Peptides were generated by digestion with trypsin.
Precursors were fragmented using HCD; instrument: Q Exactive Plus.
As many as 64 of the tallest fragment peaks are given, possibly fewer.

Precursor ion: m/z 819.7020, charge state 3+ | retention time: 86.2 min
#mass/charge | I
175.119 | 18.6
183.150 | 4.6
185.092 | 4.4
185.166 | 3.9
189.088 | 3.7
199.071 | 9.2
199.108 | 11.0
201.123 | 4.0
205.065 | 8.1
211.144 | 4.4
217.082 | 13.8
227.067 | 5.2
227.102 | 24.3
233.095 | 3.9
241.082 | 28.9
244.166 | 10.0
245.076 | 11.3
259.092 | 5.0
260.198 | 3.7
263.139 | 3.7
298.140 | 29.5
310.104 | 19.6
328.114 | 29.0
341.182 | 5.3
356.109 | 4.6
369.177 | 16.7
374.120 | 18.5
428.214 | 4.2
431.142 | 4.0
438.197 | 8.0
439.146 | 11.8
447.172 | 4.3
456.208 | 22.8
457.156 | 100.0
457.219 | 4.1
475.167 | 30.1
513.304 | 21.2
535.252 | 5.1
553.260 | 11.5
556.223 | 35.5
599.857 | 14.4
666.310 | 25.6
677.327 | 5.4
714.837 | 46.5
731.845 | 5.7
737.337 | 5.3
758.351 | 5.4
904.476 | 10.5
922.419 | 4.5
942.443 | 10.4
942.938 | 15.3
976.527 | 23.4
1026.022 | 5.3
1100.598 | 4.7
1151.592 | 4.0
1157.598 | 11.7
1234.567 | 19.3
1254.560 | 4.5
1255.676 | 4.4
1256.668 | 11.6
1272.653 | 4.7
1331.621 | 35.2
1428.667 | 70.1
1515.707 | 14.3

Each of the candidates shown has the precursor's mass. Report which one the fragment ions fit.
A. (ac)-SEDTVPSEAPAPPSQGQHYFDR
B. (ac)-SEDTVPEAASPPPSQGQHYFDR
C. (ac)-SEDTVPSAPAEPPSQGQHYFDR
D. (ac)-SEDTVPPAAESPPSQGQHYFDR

B fits best. The number of matched b and y ions is 11 for A, 14 for B, 11 for C and 11 for D.

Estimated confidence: 0.99
Annotation: {"175.119": "y1", "185.092": "int(SP)", "189.088": "int(DT-CO)", "199.071": "int(DT-H2O)", "199.108": "int(PE-CO)", "201.123": "int(TV)", "217.082": "int(DT)", "227.067": "int(ED-H2O)", "227.102": "int(PE)", "241.082": "b2-H2O", "245.076": "int(ED)", "259.092": "b2", "298.140": "int(PEA)", "356.109": "b3-H2O", "369.177": "int(PEAA)", "374.120": "b3", "447.172": "a4", "456.208": "int(PEAAS)", "457.156": "b4-H2O", "475.167": "b4", "553.260": "int(PEAASP)", "556.223": "b5-H2O", "666.310": "y11(2+)", "714.837": "y12(2+)", "737.337": "y5", "758.351": "y13(2+)", "922.419": "y7", "942.443": "y17(2+)", "942.938": "y17(2+) 13C", "1234.567": "y10", "1331.621": "y11", "1428.667": "y12", "1515.707": "y13"}